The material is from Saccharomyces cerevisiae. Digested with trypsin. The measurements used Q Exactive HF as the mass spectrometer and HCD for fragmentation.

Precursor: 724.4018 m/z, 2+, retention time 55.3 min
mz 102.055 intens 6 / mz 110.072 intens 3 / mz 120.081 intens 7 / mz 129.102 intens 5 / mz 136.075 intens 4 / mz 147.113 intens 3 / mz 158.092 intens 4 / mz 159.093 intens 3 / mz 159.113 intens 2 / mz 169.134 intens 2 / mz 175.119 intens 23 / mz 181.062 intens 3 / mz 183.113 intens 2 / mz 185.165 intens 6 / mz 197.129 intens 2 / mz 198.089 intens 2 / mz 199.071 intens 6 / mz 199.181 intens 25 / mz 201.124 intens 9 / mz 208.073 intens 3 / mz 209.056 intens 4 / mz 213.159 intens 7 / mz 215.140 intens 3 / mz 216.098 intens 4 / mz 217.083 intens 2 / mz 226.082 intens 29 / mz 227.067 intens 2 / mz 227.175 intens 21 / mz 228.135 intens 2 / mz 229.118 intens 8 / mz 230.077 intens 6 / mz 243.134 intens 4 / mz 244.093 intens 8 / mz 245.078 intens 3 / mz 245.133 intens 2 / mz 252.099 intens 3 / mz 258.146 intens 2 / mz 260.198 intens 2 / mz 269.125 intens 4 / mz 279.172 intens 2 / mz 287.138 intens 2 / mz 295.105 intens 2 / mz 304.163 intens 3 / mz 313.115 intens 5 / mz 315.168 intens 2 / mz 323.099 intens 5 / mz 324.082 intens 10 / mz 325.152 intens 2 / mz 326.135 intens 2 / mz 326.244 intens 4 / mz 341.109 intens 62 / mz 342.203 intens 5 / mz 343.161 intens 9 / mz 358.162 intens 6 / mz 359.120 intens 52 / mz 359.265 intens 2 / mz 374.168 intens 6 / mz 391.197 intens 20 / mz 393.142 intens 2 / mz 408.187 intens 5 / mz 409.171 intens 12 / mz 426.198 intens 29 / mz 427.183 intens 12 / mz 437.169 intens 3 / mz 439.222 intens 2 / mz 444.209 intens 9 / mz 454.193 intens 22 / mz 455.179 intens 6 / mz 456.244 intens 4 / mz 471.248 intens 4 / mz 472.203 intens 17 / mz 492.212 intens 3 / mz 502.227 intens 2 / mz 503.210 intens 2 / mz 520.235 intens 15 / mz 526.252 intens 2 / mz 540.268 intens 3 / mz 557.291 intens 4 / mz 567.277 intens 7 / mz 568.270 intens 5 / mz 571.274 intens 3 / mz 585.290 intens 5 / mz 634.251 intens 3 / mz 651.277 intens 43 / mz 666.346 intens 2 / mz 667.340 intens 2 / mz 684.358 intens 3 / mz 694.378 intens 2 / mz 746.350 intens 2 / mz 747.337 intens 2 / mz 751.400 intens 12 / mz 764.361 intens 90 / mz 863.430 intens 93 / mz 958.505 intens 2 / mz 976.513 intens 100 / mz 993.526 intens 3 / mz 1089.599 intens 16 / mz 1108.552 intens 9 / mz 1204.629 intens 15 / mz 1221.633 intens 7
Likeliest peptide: ILIDEIGGYDVIK, probability 70%; anything else, probability 30%
Neutral mass: 1446.789 Da
Peak labels:
a2: 199.181
b2: 227.175
int(IGGY): 391.197
y7: 751.400
y10: 1108.552
y11: 1221.633
int(IDE): 358.162
imm(E): 102.055
int(LID): 342.203
y1-H2O: 129.102
int(LIDE): 471.248
imm(Y): 136.075
y1: 147.113
y9: 993.526
int(GGYD): 393.142
y6: 694.378
y2: 260.198
int(IGG): 228.135
y3: 359.265